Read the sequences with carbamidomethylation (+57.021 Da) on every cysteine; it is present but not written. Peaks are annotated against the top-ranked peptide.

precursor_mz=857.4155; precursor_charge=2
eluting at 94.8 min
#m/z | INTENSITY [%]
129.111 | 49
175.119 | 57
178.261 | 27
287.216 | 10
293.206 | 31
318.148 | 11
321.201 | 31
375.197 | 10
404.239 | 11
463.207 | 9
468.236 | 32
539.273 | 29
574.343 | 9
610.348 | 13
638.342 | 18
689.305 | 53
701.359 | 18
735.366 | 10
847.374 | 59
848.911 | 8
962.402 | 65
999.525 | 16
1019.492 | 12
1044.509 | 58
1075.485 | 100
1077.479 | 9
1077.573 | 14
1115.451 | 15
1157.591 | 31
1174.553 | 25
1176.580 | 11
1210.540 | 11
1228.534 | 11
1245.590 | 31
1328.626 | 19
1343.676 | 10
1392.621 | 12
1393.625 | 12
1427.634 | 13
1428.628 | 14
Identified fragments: 175.12 is y1 +R | 701.36 is y6 | 1044.51 is y10 | 1157.59 is y11 +L | 1343.68 is y12 +W
Sequences that fit:
1) SGPEWLGTNAPQETAR (fairly confident)
Mods: none; Calculated mass: 1712.8118 Da; Matched intensity: 18%; Bond coverage: 5 of 15; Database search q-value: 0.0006; Protein: Glutathione S-transferase protein (gstc, Q2K1D5); Location: 77-92; Residues the ladder does not order: S1-E4, G7-A10, P11-A15

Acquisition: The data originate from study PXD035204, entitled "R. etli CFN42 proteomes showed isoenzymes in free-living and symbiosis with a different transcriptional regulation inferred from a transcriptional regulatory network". The sample originates from Rhizobium etli CFN 42. Recorded for this sample: strain: CFN42; material: free-living cells; setting: free-living culture; time: 6 h growth; medium: minimal medium with ammonium chloride and succinate. Protein digestion was performed with trypsin. Precursors were fragmented using HCD; instrument: LTQ.